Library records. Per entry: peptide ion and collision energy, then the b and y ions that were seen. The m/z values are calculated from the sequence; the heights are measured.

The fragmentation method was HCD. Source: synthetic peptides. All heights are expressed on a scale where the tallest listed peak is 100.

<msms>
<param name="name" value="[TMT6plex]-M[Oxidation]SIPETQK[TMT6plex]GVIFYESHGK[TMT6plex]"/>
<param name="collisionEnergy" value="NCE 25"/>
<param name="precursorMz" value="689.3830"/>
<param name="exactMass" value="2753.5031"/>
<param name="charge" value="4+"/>
<mz>285.682 329.198 376.276 393.719 433.297 475.251 548.785 570.356 577.322 651.372 683.372 695.394 723.905 773.439 774.745 786.431 793.752 803.417 829.981 903.515 985.047 1049.568 1093.084 1096.562</mz>
<int>62 77 31 8 100 15 15 31 15 38 46 15 8 31 46 15 15 15 38 38 8 54 46 8</int>
<ann>"y3++" "y4++" "y1+" "y5++" "y2+" "y6++" "y7++" "y3+" "b3+" "y13+++" "y10++" "b8++" "b9++" "b10++" "b16+++" "y5+" "b17+++" "b5+" "b11++" "b12++" "b13++" "b14++" "b15++" "y7+"</ann>
</msms>

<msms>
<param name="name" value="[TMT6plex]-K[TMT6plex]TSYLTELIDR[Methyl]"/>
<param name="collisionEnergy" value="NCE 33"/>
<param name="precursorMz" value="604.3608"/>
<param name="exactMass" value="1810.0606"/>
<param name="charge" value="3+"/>
<mz>189.135 294.218 304.162 344.742 388.258 417.246 469.789 526.331 530.330 576.855 641.376 659.372 697.918 754.460 760.420 811.974 873.504 1036.567 1051.655 1123.599 1224.647</mz>
<int>100 10 6 14 22 6 34 37 18 25 78 11 49 10 24 73 11 7 2 6 7</int>
<ann>"y1+" "b1++" "y2+" "b2++" "b3++" "y3+" "b4++" "b5++" "y4+" "b6++" "b7++" "y5+" "b8++" "b9++" "y6+" "b10++" "y7+" "y8+" "b5+" "y9+" "y10+"</ann>
</msms>

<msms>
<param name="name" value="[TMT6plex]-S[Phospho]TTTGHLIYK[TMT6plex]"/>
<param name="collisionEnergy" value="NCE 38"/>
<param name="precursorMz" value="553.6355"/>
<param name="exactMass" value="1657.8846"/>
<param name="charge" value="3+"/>
<mz>376.276 397.169 447.700 451.787 504.242 539.339 560.784 599.264 652.423 757.333 765.507 894.392</mz>
<int>47 4 92 4 18 100 2 1 66 11 22 4</int>
<ann>"y1+" "b1+" "b6++" "y5++" "b7++" "y2+" "b8++" "b3+" "y3+" "b5+" "y4+" "b6+"</ann>
</msms>

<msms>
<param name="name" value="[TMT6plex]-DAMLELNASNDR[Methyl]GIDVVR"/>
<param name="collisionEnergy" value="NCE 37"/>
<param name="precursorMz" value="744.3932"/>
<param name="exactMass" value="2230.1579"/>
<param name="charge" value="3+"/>
<mz>175.119 274.187 345.197 373.256 414.756 416.234 472.270 488.283 529.291 547.275 601.367 608.326 658.388 660.359 665.347 721.889 786.410 787.396 789.401 828.505 842.952 872.448 902.485 908.473 929.962 943.991 979.496 1016.528 1029.030 1087.566 1403.667</mz>
<int>95 6 35 100 56 25 5 10 3 51 4 4 30 42 5 20 5 7 75 4 8 3 18 7 89 22 12 9 16 5 6</int>
<ann>"y1+" "y2+" "b1+" "y3+" "y7++" "b2+" "y8++" "y4+" "y9++" "b3+" "y5+" "y11++" "y6+" "b4+" "y12++" "y13++" "y14++" "b12++" "b5+" "y7+" "y15++" "b14++" "b6+" "y16++" "b15++" "y17++" "b16++" "b7+" "b17++" "b8+" "b11+"</ann>
</msms>

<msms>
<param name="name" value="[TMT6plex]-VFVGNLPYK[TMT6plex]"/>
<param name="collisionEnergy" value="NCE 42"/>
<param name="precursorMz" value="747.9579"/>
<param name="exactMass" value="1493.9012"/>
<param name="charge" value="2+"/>
<mz>329.239 376.276 476.307 539.339 575.375 632.397 636.392 746.440 749.476 859.524 863.519 920.540 1019.609 1166.677</mz>
<int>91 58 69 13 24 25 100 61 14 15 3 12 4 5</int>
<ann>"b1+" "y1+" "b2+" "y2+" "b3+" "b4+" "y3+" "b5+" "y4+" "b6+" "y5+" "y6+" "y7+" "y8+"</ann>
</msms>

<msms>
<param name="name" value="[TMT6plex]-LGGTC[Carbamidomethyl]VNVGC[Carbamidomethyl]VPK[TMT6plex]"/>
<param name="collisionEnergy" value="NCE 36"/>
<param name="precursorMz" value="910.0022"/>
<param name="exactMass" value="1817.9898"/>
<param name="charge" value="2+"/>
<mz>343.254 376.276 400.276 457.297 473.328 558.345 572.397 718.376 732.428 789.449 817.444 888.517 931.487 1002.560 1030.555 1087.577 1101.629 1247.607 1261.659 1346.676 1476.750</mz>
<int>15 12 7 6 100 9 7 21 4 25 14 5 31 12 13 9 2 17 2 8 3</int>
<ann>"b1+" "y1+" "b2+" "b3+" "y2+" "b4+" "y3+" "b5+" "y4+" "y5+" "b6+" "y6+" "b7+" "y7+" "b8+" "b9+" "y8+" "b10+" "y9+" "b11+" "y12+"</ann>
</msms>

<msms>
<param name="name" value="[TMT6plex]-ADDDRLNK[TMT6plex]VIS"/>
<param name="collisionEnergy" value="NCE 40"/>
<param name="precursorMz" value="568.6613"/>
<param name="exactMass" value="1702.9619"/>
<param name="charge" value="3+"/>
<mz>219.134 301.207 401.698 416.234 515.262 529.848 531.261 587.361 644.875 646.288 675.460 702.388 789.503 902.587 1029.516</mz>
<int>6 13 15 35 5 28 100 89 14 33 6 6 8 7 5</int>
<ann>"y2+" "b1+" "b5++" "b2+" "b7++" "y7++" "b3+" "y8++" "y9++" "b4+" "y4+" "y10++" "y5+" "y6+" "b7+"</ann>
</msms>

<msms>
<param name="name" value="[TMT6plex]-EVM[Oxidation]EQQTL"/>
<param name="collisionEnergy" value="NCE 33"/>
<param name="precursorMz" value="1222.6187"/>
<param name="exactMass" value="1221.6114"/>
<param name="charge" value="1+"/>
<mz>132.102 233.150 359.213 361.208 458.281 605.317 618.309 734.359 862.418 990.476 1091.524</mz>
<int>2 2 93 2 100 28 1 36 35 28 14</int>
<ann>"y1+" "y2+" "b1+" "y3+" "b2+" "b3+" "y5+" "b4+" "b5+" "b6+" "b7+"</ann>
</msms>

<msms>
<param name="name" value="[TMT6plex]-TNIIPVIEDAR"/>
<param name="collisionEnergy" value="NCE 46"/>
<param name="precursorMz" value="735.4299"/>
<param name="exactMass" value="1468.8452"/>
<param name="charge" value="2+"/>
<mz>175.119 246.156 331.218 361.183 445.261 490.226 558.345 603.310 671.429 702.378 768.482 799.431 867.550 912.515 1025.599 1139.642</mz>
<int>38 100 19 7 65 1 45 2 21 1 1 12 3 3 1 2</int>
<ann>"y1+" "y2+" "b1+" "y3+" "b2+" "y4+" "b3+" "y5+" "b4+" "y6+" "b5+" "y7+" "b6+" "y8+" "y9+" "y10+"</ann>
</msms>

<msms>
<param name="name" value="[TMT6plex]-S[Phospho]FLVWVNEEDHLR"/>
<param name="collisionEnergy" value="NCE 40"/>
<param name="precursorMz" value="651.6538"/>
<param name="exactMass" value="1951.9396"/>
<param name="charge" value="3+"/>
<mz>175.119 213.135 270.648 288.203 397.169 399.691 425.262 456.712 506.246 540.289 544.237 657.321 669.331 756.389 798.374 912.417 942.469 1011.485 1197.565</mz>
<int>39 8 1 18 26 1 100 4 2 23 15 72 26 93 19 62 11 24 8</int>
<ann>"y1+" "y3++" "y4++" "y2+" "b1+" "y6++" "y3+" "y7++" "y8++" "y4+" "b2+" "b3+" "y5+" "b4+" "y6+" "y7+" "b5+" "y8+" "y9+"</ann>
</msms>

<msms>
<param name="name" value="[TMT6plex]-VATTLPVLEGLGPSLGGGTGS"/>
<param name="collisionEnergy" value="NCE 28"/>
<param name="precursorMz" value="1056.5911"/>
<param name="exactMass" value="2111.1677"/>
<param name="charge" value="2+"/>
<mz>163.071 321.140 329.239 378.162 400.276 435.183 501.323 548.267 602.371 635.299 715.455 732.352 789.374 812.508 902.458 911.576 959.479 1024.660 1088.522 1153.703 1201.606 1210.724 1323.808 1380.830 1397.727 1564.915 1677.999 1735.020</mz>
<int>1 1 5 3 6 23 6 12 18 1 100 45 64 3 5 36 20 27 5 40 5 24 62 41 11 5 6 2</int>
<ann>"y2+" "y4+" "b1+" "y5+" "b2+" "y6+" "b3+" "y7+" "b4+" "y8+" "b5+" "y9+" "y10+" "b6+" "y11+" "b7+" "y12+" "b8+" "y13+" "b9+" "y14+" "b10+" "b11+" "b12+" "y16+" "b14+" "b15+" "b16+"</ann>
</msms>

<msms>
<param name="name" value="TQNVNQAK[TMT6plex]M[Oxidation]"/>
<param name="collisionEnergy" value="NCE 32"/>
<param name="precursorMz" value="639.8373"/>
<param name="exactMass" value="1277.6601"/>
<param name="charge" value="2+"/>
<mz>166.053 230.114 344.156 443.225 523.311 557.268 594.348 722.407 836.450 935.518 1049.561</mz>
<int>38 73 49 18 36 29 56 22 100 32 37</int>
<ann>"y1+" "b2+" "b3+" "b4+" "y2+" "b5+" "y3+" "y4+" "y5+" "y6+" "y7+"</ann>
</msms>

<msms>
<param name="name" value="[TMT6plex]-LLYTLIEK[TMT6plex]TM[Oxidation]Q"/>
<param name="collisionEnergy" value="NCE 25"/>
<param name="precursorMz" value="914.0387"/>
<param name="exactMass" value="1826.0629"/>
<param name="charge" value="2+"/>
<mz>343.254 456.338 619.402 716.963 720.449 752.417 767.486 833.533 841.004 881.460 946.617 994.544 1075.660 1208.676 1371.739 1484.823</mz>
<int>80 100 55 47 29 27 33 68 90 52 52 41 45 32 45 23</int>
<ann>"b1+" "b2+" "b3+" "b8++" "b4+" "y4+" "b9++" "b5+" "b10++" "y5+" "b6+" "y6+" "b7+" "y8+" "y9+" "y10+"</ann>
</msms>